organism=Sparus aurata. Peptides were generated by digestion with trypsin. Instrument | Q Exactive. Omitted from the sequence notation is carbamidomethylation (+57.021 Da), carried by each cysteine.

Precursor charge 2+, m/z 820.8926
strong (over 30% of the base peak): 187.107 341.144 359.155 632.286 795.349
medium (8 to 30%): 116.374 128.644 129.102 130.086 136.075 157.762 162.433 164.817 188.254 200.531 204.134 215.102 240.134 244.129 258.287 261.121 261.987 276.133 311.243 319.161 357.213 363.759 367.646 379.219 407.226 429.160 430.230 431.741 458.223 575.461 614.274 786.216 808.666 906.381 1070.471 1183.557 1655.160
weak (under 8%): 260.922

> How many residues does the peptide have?
15 residues long.

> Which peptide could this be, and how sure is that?
* DVSGVLFQYPDTDGK | very strong, 99%

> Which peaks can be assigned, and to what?
632.29: y6 | 795.35: y7 | 359.16: b4 | 341.14: b4-H2O | 187.11: a2 | 1070.47: y9 | 215.10: b2 | 1183.56: y10 | 906.38: y8-NH3 | 430.23: a5 | 129.10: y1-H2O | 244.13: int. VSG | 204.13: y2 | 458.22: b5 | 130.09: y1-NH3 | 357.21: int. SGVL | 429.16: int. PDTD | 136.08: imm. Y | 614.27: y6-H2O | 261.12: int. YP | 319.16: y3 | 276.13: int. FQ

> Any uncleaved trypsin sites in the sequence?
Count: 0.

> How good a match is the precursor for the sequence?
The calculated m/z comes out at 820.8938, for an error of -1.4 ppm.

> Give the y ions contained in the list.
y2, y3, y6, y7, y9 and y10.

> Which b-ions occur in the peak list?
b2, b4 and b5.